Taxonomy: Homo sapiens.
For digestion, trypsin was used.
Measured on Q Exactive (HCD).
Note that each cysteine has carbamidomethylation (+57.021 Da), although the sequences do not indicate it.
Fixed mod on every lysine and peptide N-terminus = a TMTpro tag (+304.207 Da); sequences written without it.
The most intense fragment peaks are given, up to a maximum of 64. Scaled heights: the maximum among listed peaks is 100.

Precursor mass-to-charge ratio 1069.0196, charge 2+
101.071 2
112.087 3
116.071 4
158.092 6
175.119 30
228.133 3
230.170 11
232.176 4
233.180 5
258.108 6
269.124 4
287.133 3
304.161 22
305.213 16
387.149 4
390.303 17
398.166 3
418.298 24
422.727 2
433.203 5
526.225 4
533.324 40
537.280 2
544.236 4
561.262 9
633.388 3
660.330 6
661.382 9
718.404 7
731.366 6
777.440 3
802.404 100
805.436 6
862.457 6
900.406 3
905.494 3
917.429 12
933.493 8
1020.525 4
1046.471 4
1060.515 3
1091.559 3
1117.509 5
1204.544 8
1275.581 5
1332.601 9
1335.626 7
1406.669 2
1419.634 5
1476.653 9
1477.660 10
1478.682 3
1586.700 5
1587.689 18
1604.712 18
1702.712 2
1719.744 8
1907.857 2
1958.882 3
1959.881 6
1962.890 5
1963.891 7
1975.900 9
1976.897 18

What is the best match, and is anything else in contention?
LDQGSGASAEDAAVQEER
Estimated probability: 0.99
Alternative assignments: none found

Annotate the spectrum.
175.119 → y1
304.161 → y2
433.203 → y3
561.262 → y4
660.330 → y5
731.366 → y6
802.404 → y7
917.429 → y8
1046.471 → y9
1117.509 → y10
1204.544 → y11
1275.581 → y12
1332.601 → y13
1419.634 → y14
1476.653 → y15
1604.712 → y16
1719.744 → y17
418.298 → b1
533.324 → b2
661.382 → b3
718.404 → b4
805.436 → b5
862.457 → b6
933.493 → b7
1020.525 → b8
1091.559 → b9
1335.626 → b11
1406.669 → b12
158.092 → y1-NH3
287.133 → y2-NH3
544.236 → y4-NH3
900.406 → y8-NH3
1586.700 → y16-H2O
1587.689 → y16-NH3
1702.712 → y17-NH3
390.303 → a1
633.388 → a3
777.440 → a5
905.494 → a7
228.133 → int. VQ
258.108 → int. QE
387.149 → int. QEE
101.071 → immonium Q
112.087 → immonium R-NH3
305.213 → intact tag
1477.660 → y15 isotope

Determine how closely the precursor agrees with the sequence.
Calculation gives m/z 1069.0201, hence an error of -0.4 ppm.

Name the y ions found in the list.
y1, y2, y3, y4, y5, y6, y7, y8, y9, y10, y11, y12, y13, y14, y15, y16 and y17.

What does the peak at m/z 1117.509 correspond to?
m/z 1117.509 corresponds to y10, i.e. the last 10 residues (AEDAAVQEER), charge 1+.

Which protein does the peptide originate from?
Perilipin-4 (PLIN4, Q96Q06), residues 1248 to 1265.